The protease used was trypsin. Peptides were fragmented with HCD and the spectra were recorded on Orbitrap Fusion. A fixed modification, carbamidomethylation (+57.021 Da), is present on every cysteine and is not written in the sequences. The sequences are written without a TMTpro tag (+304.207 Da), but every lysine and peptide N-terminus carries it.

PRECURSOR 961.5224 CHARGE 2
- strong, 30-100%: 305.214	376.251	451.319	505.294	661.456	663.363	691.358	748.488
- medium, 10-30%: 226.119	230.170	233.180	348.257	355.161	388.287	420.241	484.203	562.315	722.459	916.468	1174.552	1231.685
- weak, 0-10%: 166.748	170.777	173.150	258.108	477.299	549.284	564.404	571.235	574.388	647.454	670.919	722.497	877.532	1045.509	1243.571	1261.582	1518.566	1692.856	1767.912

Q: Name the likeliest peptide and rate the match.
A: AEGEPQEESPLK, 99%

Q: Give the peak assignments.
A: y1+ = 451.319, b4+ = 691.358, y3+ = 661.456, b1+ = 376.251, y4+ = 748.488, tag ion = 305.214, a4+ = 663.363, b2+ = 505.294, b3+ = 562.315, a1+ = 348.257, internal PQ = 226.119, y8+ = 1231.685, b8+ = 1174.552, internal EPQ = 355.161, b6+ = 916.468, internal EPQE = 484.203, internal PQEES = 571.235, b9+ = 1261.582, y5+ = 877.532, y2+ = 564.404, b7+ = 1045.509, b9-H2O+ = 1243.571, a2+ = 477.299, internal QE = 258.108

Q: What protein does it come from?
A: Mitochondrial fission regulator (Q7TP73), residues 310 to 321; the same sequence is also encoded elsewhere (other genes: 1).